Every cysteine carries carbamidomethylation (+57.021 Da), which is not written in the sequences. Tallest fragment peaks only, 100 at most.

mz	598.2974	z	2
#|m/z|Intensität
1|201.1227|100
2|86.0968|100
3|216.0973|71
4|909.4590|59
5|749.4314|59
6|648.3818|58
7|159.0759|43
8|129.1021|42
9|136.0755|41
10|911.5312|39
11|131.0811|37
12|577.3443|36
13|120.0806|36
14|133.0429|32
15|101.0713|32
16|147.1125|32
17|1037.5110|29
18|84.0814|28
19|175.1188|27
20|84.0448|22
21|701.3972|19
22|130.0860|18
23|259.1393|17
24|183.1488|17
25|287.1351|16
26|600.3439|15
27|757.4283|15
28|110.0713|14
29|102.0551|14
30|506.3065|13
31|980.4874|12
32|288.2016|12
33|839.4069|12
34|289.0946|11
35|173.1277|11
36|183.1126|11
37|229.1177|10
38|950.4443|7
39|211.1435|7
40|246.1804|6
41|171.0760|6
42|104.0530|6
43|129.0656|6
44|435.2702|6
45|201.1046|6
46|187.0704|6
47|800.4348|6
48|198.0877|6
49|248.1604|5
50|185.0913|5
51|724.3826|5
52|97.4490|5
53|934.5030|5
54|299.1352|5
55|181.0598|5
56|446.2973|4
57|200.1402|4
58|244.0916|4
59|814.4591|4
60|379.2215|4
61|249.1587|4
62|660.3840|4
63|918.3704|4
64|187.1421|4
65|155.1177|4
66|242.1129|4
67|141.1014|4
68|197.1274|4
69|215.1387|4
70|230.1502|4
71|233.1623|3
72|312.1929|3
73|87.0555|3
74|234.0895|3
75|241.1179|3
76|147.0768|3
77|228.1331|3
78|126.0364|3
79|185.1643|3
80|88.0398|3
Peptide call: SAGACTAAAFLR
Confidence: 0.99
Chemical formula: C50H82N16O16S
Calculated mass: 1194.5815 Da
Cleavages seen: 10 of 11
Source protein: Cytosol aminopeptidase (Lap3, Q9CPY7)
Residues: 458-469
Stretches of unproven order: S1-A2
Explained peaks: 86.0968: imm. L/I; 101.0713: int AG-CO; 120.0806: imm. F; 129.0656: int AG; 131.0811: a2; 133.0429: imm. C(cam); 159.0759: b2; 175.1188: y1; 198.0877: b3-H2O; 216.0973: b3; 259.1393: a4; 287.1351: b4; 288.2016: y2; 289.0946: int GAC; 435.2702: y3; 506.3065: y4; 577.3443: y5; 648.3818: y6; 749.4314: y7; 909.4590: y8; 980.4874: y9; 1037.5110: y10

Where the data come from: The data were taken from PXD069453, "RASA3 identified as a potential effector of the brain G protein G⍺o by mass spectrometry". Source species: Mus musculus. Sample details: material: whole brain lysate immunoprecipitate; treatment: anti-Gαo IP, GDP; dose: 100 µM nucleotide; extract: gel plug in-gel tryptic digest. The proteins had been digested by trypsin. Instrument used: Q Exactive Plus.